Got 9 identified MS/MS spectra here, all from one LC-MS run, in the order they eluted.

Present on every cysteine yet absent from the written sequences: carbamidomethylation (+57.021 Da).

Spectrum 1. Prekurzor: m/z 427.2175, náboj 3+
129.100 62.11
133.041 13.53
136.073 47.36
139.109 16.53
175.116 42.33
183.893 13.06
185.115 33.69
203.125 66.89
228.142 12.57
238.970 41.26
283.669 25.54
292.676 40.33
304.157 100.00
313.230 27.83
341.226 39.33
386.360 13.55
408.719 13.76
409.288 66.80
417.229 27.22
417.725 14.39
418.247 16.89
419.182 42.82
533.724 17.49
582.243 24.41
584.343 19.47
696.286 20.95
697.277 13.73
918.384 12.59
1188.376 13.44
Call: RAIKDNYDER
Confidence: 99%
Fragment annotation:
- imm. Y, 136.073
- y1, 175.116
- b2, 228.142
- b5-H2O++, 283.669
- b5++, 292.676
- y2, 304.157
- a3, 313.230
- b3, 341.226
- y3, 419.182
- y4, 582.243
- b5, 584.343
- y5, 696.286

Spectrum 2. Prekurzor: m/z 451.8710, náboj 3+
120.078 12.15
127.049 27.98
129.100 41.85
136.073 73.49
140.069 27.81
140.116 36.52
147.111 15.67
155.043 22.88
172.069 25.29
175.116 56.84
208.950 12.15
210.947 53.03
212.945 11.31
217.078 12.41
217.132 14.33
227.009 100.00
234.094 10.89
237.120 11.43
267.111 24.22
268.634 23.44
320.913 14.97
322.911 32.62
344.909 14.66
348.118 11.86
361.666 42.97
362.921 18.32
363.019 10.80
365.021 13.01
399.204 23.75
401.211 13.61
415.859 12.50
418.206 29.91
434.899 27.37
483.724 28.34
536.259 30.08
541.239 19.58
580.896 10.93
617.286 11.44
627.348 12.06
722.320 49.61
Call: GNTDMLGEHSHR
Confidence: 99%
Fragment annotation:
- b2-NH3, 155.043
- b2, 172.069
- y1, 175.116
- y4++, 268.634
- TDM internal, 348.118
- y6++, 361.666
- y3, 399.204
- y7++, 418.206
- y8++, 483.724
- y4, 536.259
- y9++, 541.239
- y6, 722.320

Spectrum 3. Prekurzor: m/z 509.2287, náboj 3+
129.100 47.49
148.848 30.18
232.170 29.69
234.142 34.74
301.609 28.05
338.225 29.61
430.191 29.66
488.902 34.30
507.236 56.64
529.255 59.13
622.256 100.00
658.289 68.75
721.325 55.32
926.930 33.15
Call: KDADVEM[+15.9949]VDADSSK
Confidence: 90%
Fragment annotation:
- y1-H2O, 129.100
- y2, 234.142
- b4, 430.191
- y5, 507.236
- b5, 529.255
- y6, 622.256
- b6, 658.289
- y7, 721.325

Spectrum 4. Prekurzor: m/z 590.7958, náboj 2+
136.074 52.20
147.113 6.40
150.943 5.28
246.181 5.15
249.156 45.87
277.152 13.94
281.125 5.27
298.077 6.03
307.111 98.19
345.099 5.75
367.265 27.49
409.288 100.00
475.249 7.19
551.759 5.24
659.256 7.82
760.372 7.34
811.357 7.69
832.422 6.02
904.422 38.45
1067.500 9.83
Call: IYSGGIDNDVK
Confidence: 99%
Fragment annotation:
- imm. Y, 136.074
- y1, 147.113
- y2, 246.181
- a2, 249.156
- b2, 277.152
- y4, 475.249
- y7, 760.372
- y9, 904.422
- y10, 1067.500

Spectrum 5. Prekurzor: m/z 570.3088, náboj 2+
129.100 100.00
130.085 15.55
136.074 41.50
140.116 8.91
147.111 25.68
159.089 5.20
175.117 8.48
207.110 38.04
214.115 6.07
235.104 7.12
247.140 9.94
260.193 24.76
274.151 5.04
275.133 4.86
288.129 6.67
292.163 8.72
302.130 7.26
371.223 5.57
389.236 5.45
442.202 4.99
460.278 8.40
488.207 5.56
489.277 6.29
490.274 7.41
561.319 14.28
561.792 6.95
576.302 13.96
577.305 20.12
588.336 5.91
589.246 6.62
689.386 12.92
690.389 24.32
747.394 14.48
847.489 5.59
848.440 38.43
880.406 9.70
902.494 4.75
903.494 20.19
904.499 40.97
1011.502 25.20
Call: KYTWTAEIK
Confidence: 99%
Fragment annotation:
- y1-H2O, 129.100
- y1-NH3, 130.085
- imm. Y, 136.074
- y1, 147.111
- imm. W, 159.089
- y2, 260.193
- b2-H2O, 274.151
- b2-NH3, 275.133
- TW internal, 288.129
- b2, 292.163
- TAE internal, 302.130
- y3-H2O, 371.223
- y3, 389.236
- y4, 460.278
- WTAE internal, 488.207
- y5, 561.319
- prec-NH3++, 561.792
- y6, 747.394
- y7, 848.440
- b7, 880.406
- y8, 1011.502

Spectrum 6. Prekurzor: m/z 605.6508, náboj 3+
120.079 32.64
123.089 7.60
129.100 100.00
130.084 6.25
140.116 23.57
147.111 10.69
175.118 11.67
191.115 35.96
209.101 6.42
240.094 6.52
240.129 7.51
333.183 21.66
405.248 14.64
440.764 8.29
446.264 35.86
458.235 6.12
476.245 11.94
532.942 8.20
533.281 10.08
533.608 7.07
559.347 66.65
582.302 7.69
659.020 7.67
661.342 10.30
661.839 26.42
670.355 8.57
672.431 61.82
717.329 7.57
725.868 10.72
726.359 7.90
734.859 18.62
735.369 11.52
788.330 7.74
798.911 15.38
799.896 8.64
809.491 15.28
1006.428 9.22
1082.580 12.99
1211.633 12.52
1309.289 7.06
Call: AFKEQESDAHLLIASR
Confidence: 99%
Fragment annotation:
- imm. F, 120.079
- y1, 175.118
- a2, 191.115
- AH internal, 209.101
- y3, 333.183
- y7++, 405.248
- y8++, 440.764
- y4, 446.264
- b4-H2O, 458.235
- b4, 476.245
- y14+++, 532.942
- y10-NH3++, 533.281
- y5, 559.347
- y12-H2O++, 661.342
- y12-NH3++, 661.839
- y12++, 670.355
- y6, 672.431
- y13-H2O++, 725.868
- y13-NH3++, 726.359
- y13++, 734.859
- y14++, 798.911
- y7, 809.491
- b9, 1006.428
- y10, 1082.580
- y11, 1211.633

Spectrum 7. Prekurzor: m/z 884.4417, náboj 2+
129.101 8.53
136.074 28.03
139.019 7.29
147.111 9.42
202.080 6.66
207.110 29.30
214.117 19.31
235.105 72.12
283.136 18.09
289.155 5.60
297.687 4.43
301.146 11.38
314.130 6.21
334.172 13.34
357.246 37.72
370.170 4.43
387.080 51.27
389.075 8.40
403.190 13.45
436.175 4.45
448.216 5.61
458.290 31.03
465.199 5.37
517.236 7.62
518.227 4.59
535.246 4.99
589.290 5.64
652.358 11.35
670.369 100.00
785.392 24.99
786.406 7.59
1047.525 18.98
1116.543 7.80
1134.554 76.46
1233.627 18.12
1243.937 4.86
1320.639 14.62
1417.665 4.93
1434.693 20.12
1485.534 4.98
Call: YAVNSVSYVDPDTPLK
Confidence: 99%
Fragment annotation:
- y1-H2O, 129.101
- imm. Y, 136.074
- y1, 147.111
- NS internal, 202.080
- a2, 207.110
- VN internal, 214.117
- b2, 235.105
- VNS-H2O internal, 283.136
- VNS internal, 301.146
- PDT internal, 314.130
- b3, 334.172
- y3, 357.246
- b4, 448.216
- y4, 458.290
- b5-H2O, 517.236
- b5, 535.246
- y6-H2O, 652.358
- y6, 670.369
- y7, 785.392
- y9, 1047.525
- y10-H2O, 1116.543
- y10, 1134.554
- y11, 1233.627
- y13-NH3, 1417.665
- y13, 1434.693

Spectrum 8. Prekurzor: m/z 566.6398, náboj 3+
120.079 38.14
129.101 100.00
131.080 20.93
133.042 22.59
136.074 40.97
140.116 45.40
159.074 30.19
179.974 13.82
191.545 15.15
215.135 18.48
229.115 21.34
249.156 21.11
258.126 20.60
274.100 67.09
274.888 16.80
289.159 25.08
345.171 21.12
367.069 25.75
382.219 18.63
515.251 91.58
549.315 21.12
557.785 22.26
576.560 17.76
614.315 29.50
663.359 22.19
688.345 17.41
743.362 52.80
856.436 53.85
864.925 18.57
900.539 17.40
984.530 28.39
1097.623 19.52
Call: TGDVVEIKLEVPENR
Confidence: 99%
Fragment annotation:
- a2, 131.080
- b2, 159.074
- VE internal, 229.115
- y4++, 258.126
- b3, 274.100
- y2, 289.159
- y4, 515.251
- y9++, 549.315
- y5, 614.315
- y11++, 663.359
- y6, 743.362
- y7, 856.436
- y8, 984.530
- y9, 1097.623

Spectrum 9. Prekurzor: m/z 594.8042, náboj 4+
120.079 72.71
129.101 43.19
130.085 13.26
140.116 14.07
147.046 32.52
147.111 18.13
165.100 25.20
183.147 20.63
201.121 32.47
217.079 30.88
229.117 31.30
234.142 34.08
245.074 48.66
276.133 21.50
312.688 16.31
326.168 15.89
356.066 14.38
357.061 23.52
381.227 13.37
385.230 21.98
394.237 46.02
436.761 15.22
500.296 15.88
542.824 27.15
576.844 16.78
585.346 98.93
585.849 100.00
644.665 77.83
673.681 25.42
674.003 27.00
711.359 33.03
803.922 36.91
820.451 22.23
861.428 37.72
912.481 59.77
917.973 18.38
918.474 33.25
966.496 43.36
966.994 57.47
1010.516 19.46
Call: IDESPLDGKVFDREGLEELSK
Confidence: 90%
Fragment annotation:
- imm. F, 120.079
- y1-H2O, 129.101
- y1-NH3, 130.085
- y1, 147.111
- a2, 201.121
- b2, 229.117
- y2, 234.142
- PLD internal, 326.168
- y17+++, 644.665
- y18+++, 673.681
- y12++, 711.359
- y14++, 803.922
- y15++, 861.428
- y16++, 917.973
- y16++ isotope, 918.474
- y17++, 966.496
- y17++ isotope, 966.994

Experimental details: Proteolysis was carried out with trypsin. The mass spectrometer used was Orbitrap Exploris 480, with HCD as the fragmentation method.